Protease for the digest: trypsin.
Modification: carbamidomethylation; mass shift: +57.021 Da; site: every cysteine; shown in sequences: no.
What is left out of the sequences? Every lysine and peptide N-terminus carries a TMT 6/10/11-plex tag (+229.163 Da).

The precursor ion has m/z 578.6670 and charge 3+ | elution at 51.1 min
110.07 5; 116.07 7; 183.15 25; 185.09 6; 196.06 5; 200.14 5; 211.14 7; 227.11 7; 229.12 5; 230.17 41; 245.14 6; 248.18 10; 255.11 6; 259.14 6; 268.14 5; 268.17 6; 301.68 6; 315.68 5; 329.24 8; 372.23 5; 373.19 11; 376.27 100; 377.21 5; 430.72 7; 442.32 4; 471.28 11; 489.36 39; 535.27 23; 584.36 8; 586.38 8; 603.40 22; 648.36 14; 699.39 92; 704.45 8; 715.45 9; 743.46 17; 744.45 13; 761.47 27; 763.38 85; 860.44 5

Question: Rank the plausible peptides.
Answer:
1. M[+15.9949]GTLDPLGTNIK, 99%

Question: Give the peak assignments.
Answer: 183.15 (internal PL-CO) | 211.14 (internal PL) | 229.12 (internal LD) | 230.17 (tag ion) | 268.17 (internal PLG) | 372.23 (y5-H2O++) | 376.27 (y1) | 377.21 (b1) | 471.28 (b3-CH4SO) | 489.36 (y2) | 535.27 (b3) | 584.36 (b4-CH4SO) | 586.38 (y3-NH3) | 603.40 (y3) | 648.36 (b4) | 699.39 (b5-CH4SO) | 704.45 (y4) | 743.46 (y5-H2O) | 744.45 (y5-NH3) | 761.47 (y5) | 763.38 (b5) | 860.44 (b6)

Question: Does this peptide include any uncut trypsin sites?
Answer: Missed cleavages: none.

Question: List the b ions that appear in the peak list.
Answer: b1, b3, b4, b5 and b6.